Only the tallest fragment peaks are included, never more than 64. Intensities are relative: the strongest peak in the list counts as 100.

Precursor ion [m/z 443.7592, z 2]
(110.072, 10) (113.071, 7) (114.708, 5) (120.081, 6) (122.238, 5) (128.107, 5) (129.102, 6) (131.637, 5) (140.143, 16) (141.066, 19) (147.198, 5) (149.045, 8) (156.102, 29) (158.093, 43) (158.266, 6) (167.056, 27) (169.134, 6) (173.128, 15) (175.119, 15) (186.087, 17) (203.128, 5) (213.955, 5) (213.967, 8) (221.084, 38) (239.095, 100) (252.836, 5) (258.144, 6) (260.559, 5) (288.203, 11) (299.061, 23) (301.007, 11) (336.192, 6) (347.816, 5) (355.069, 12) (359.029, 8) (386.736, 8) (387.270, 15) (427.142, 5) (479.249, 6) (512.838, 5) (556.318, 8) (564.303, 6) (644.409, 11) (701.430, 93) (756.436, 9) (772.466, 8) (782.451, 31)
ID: NAGGK(lac)VLR
P(correct): 0.85
Theoretical neutral mass: 885.5032 Da | Precursor mass error: +0.7 ppm | Intensity explained: 31% | Cleavages seen: 6 of 7 | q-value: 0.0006
Peak assignments: 701.430 y(6); 158.093 a(2); 186.087 b(2); 175.119 y(1); 387.270 y(3); 288.203 y(2); 644.409 y(5); 772.466 y(7); 386.736 y(7)++

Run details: The biological material was derived from Frankliniella sp. BIOUG14947-G11. Conditions of this sample: material: whole insect; extract: anti-lactyllysine immunoaffinity enrichment. Enzyme used for proteolysis: trypsin. Measured on Q Exactive HF (HCD).